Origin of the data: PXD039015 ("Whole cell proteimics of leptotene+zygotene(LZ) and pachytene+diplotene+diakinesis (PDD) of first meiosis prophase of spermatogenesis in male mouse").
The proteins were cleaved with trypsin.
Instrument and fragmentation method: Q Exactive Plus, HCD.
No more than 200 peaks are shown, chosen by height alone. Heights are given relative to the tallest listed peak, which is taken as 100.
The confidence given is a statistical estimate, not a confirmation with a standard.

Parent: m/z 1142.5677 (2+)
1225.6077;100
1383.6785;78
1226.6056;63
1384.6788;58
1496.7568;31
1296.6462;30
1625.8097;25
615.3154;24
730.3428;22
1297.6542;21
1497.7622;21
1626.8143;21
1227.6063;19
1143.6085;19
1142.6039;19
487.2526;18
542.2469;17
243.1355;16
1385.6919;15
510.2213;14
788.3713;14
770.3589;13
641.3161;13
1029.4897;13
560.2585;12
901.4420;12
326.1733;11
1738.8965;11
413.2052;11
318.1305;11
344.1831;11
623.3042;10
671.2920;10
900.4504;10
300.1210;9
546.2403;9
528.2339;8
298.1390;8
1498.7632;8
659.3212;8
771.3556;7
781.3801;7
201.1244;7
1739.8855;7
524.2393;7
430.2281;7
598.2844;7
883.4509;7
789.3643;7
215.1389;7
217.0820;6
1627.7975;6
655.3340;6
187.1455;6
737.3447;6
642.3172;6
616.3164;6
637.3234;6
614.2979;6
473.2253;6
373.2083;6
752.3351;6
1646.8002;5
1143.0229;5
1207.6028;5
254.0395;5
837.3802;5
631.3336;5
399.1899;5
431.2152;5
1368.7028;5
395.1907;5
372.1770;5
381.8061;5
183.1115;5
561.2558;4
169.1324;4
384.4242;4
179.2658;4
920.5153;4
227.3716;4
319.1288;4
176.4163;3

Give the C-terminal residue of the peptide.
Lysine, written K.

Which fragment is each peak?
187.1455 int TL-28 | 201.1244 a2 | 215.1389 int TL | 217.0820 int SE | 243.1355 int LE | 298.1390 b3-18 | 300.1210 int SET-18 | 318.1305 int SET | 326.1733 int PVE | 344.1831 int ETL | 373.2083 y3 | 413.2052 y4-17 | 430.2281 y4 | 431.2152 int SETL | 473.2253 int ETLE | 487.2526 y5 | 528.2339 b5-18 | 546.2403 b5 | 598.2844 y6-17 | 615.3154 y6 | 616.3164 y6 13C | 631.3336 a6 | 641.3161 b6-18 | 642.3172 b6-18 13C | 659.3212 b6 | 730.3428 y7 | 770.3589 b7-18 | 771.3556 b7-18 13C | 788.3713 b7 | 883.4509 b8-18 | 900.4504 y9 | 901.4420 b8 | 1029.4897 y10 | 1207.6028 y12-18 | 1225.6077 y12 | 1226.6056 y12 13C | 1227.6063 y12 13C2 | 1296.6462 y13 | 1297.6542 y13 13C | 1383.6785 y14 | 1384.6788 y14 13C | 1385.6919 y14 13C2 | 1496.7568 y15 | 1497.7622 y15 13C | 1498.7632 y15 13C2 | 1625.8097 y16 | 1626.8143 y16 13C | 1738.8965 y17 | 1739.8855 y17 13C

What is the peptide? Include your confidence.
EVSETLEISAPVEAVDQGGPEK (99%)